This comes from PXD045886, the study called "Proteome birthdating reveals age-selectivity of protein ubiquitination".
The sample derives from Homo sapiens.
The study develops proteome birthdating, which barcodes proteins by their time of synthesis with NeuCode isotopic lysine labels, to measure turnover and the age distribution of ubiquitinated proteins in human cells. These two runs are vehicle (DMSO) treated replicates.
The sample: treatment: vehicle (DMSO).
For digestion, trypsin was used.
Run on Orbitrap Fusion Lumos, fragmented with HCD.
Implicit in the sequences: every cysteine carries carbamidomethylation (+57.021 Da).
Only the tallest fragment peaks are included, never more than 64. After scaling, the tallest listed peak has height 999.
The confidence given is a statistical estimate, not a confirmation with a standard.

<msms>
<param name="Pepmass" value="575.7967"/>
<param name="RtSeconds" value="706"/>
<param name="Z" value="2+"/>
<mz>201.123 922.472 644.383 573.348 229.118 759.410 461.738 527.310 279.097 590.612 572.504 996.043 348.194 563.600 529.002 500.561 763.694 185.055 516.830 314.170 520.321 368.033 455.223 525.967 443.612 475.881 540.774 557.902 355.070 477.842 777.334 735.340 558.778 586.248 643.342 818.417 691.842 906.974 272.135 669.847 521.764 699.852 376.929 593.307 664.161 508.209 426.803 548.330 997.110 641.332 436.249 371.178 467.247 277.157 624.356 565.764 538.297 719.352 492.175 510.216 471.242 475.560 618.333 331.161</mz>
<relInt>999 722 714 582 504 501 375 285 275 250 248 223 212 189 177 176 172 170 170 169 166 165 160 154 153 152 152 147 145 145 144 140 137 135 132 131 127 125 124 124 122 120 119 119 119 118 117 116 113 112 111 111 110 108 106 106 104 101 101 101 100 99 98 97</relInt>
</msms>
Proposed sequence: DLYDAGVK[+114.0429]R [0.99]
PTMs: a diglycine remnant of ubiquitin on K8
Chemical formula: C49H79N15O17
Calculated monoisotopic mass: 1149.5778 Da
Precursor error: +0.9 ppm
Explained intensity: 35%
Bond coverage: 4 of 8
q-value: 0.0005
Explained peaks:
a2 201.123
b2 229.118
y7 2+ 461.738
y4 573.348
y5 644.383
y6 759.410
y7 922.472